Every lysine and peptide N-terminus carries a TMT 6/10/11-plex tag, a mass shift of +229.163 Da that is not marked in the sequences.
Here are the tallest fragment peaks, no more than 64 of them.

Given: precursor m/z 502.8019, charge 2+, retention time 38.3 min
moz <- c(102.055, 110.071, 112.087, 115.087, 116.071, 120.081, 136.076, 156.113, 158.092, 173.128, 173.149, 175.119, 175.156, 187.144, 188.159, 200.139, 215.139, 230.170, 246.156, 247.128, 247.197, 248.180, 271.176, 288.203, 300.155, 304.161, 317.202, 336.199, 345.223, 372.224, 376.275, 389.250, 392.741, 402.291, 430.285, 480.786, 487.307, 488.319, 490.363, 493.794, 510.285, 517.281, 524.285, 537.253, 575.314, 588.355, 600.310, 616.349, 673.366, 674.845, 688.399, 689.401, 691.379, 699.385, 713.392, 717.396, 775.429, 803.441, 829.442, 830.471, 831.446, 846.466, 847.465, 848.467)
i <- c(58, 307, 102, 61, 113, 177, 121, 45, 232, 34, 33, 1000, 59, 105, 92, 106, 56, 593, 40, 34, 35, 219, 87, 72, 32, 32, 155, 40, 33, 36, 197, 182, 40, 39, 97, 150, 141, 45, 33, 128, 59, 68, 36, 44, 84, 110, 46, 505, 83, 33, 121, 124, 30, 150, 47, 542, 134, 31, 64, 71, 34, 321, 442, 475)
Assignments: y1 175.12, intact tag 230.17, b5 717.40, b4 616.35, y1-NH3 158.09, y3 389.25, b1 317.20, b5-H2O 699.39, b3 487.31, precursor-H2O++ 493.79, a5 689.40, y6 688.40, a4 588.36, internal-TI-CO 187.14, Imm-R-NH3 112.09, b2 430.29, y2-NH3 271.18, y5 575.31, y2 288.20, Imm-E 102.06, internal-TI 215.14, a2 402.29, y3-NH3 372.22, internal-LGE 300.16
Candidate sequences:
* SLGETIR (99%)
Mods: only the fixed ones; Elemental formula: C40[13C]4H78N11[15N]O14; Theoretical neutral mass: 1003.5865 Da; Precursor mass error: +2.7 ppm; Cleavages seen: 6 of 6; Protein match: Activated protein kinase C receptor (RACK, Q7YST8); Organism: Plasmodium falciparum

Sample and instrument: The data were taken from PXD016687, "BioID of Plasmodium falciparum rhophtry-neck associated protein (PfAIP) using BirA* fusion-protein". The sample was obtained from Plasmodium falciparum. The sample: material: schizont-infected erythrocytes; genotype: PfAIP-2xFKBP-GFP with mCherry-FRB-BirA* ligase; extract: streptavidin enrichment of biotinylated proteins; method: TMT labelling, nanoLC-MS/MS Q Exactive Plus, positive DDA; mixed samples: rapalog-treated and untreated. Peptides were generated by digestion with trypsin.